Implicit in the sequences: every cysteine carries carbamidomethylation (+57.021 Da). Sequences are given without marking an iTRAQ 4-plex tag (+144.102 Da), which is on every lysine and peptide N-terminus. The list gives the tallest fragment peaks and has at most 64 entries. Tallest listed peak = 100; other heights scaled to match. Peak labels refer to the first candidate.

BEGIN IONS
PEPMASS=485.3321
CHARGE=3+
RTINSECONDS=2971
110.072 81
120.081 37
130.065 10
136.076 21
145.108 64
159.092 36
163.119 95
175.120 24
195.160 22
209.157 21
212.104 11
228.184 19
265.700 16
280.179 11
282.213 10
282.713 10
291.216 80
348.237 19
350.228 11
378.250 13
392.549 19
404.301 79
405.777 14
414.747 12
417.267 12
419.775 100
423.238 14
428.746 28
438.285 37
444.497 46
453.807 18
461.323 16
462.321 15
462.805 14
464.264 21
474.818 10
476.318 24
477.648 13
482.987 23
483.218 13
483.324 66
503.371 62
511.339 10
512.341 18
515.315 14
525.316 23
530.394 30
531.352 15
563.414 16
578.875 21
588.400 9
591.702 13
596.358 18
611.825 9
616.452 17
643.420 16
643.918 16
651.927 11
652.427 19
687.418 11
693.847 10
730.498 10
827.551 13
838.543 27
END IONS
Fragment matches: 419.78 [b5++]; 291.22 [y1]; 404.30 [y2]; 145.11 [tag ion]; 503.37 [y3]; 530.39 [b2]; 838.54 [b5]; 476.32 [b6++]; 209.16 [b1++]; 616.45 [y4]; 265.70 [b2++]; 462.81 [y7++]; 827.55 [y6]; 730.50 [y5]
Ranked matches:
1) KLPPNIVLK 99%
Modified residues: only the fixed ones; Mass error: -0.9 ppm; Explained intensity: 35%; Bond coverage: 8 of 8; Protein: Specifically androgen-regulated gene protein (SARG, Q9BW04); Taxon: Homo sapiens; Order not fixed by the main ion series: none

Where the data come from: The sample is from Homo sapiens. Sample details: strain: HCT116; material: cells; health: colorectal cancer; itraq mix: metastatic clone (116, 117) vs non-metastatic parent clone (114, 115). Protease for the digest: trypsin. Tandem mass spectra were obtained on LTQ Orbitrap Velos.